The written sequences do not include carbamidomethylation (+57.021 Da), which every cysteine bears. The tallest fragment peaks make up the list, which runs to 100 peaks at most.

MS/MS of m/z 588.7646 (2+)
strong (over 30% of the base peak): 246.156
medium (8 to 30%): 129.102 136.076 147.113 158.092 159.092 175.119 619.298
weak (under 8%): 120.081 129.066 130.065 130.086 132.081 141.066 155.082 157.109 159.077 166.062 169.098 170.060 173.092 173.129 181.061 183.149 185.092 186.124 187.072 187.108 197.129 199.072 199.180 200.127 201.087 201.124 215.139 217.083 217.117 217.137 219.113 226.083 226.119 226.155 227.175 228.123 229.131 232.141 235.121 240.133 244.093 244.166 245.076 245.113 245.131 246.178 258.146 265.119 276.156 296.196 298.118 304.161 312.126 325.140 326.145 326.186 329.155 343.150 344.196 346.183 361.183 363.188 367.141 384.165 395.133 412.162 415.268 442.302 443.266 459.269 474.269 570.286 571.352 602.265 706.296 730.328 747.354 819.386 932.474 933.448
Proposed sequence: ENWQCLNGR
Chance of being right: 0.99
Next best: nothing close
Modified residues: only the fixed ones
Chemical formula: C48H73N17O16S
Precursor mass error: +0.4 ppm
Explained intensity: 20%
Bond coverage: 7 of 8
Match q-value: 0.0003
Taxon: Treponema denticola
Fragment annotation: 175.119 = y1; 159.092 = W immonium; 158.092 = y1-17; 619.298 = y5; 730.328 = y6-17; 747.354 = y6; 346.183 = y3; 226.083 = b2-18; 232.141 = y2; 244.093 = b2; 459.269 = y4; 412.162 = b3-18; 157.109 = y1-18; 329.155 = y3-17

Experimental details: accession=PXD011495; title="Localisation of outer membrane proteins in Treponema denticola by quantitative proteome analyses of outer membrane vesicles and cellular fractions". The sample material stems from Treponema denticola ATCC 35405. Sample conditions: strain: ATCC 35405. The protein sample was treated with trypsin for digestion. Spectra were acquired on Q Exactive.